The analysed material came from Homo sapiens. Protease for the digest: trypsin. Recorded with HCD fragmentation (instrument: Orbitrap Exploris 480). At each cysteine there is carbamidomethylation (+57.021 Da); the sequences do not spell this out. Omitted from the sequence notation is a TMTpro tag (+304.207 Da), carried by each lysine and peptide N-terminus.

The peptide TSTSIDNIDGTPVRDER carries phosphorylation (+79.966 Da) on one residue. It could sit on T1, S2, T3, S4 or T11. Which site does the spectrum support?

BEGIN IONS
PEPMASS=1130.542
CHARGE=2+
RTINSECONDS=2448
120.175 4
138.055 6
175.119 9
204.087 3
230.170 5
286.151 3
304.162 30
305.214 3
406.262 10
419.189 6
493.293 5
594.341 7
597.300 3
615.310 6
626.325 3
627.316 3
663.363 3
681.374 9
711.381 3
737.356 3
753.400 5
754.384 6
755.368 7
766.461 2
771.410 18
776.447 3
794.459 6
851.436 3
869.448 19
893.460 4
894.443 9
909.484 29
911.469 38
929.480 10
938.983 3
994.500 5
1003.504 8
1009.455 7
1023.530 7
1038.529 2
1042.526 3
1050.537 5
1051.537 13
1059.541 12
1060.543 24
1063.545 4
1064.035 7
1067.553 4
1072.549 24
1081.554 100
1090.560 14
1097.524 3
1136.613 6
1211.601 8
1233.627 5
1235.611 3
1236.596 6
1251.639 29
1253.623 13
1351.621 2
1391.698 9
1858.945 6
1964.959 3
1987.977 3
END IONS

When tested against b4 at 681.374, b6 at 909.484 and b9 at 1251.639, the placement at T11 holds and the placement at S4 does not. The observation of b4 at 681.374, b6 at 909.484 and b9 at 1251.639 is consistent with T11 and inconsistent with T3. Modification at T11 explains b4 at 681.374, b6 at 909.484 and b9 at 1251.639; modification at S2 does not. Modified at T11: TSTSIDNIDGT[+79.9663]PVRDER.

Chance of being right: 99%
Marked peaks: 1081.554 -> precursor-H3PO4²⁺; 911.469 -> y8-H3PO4; 304.162 -> y2; 909.484 -> b6; 1251.639 -> b9; 771.410 -> y6; 1253.623 -> y11-H3PO4; 406.262 -> b1; 175.119 -> y1; 1391.698 -> b11-H3PO4; 681.374 -> b4; 1023.530 -> b7; 1009.455 -> y8; 594.341 -> b3; 794.459 -> b5; 1858.945 -> b15-H3PO4; 754.384 -> y6-NH3; 1136.613 -> b8; 419.189 -> y3; 493.293 -> b2; 1233.627 -> b9-H2O; 753.400 -> y6-H2O; 994.500 -> b16-H3PO4²⁺; 305.214 -> tag ion; 627.316 -> y11-H3PO4²⁺; 597.300 -> int PVRDE; 776.447 -> b5-H2O; 286.151 -> y2-H2O; 1987.977 -> b16-H3PO4; 663.363 -> b4-H2O; 766.461 -> a5